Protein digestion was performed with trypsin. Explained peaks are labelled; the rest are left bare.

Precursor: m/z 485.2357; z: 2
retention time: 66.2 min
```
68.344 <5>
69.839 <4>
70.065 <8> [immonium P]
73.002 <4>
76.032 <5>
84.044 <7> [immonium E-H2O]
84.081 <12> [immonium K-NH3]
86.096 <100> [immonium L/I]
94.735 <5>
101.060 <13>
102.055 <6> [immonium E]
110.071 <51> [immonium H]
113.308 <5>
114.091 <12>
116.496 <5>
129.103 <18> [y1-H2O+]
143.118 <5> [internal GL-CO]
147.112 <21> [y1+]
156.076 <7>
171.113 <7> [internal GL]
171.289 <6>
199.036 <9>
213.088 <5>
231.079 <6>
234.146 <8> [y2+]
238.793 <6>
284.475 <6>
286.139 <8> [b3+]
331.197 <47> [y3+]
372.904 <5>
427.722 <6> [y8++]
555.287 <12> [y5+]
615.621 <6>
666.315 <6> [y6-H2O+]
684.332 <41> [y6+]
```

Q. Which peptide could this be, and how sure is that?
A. {"DGLESHPSK": 0.99}

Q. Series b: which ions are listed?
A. b3.

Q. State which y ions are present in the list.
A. y1, y2, y3, y5, y6 and y8.

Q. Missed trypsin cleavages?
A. Missed cleavages: none.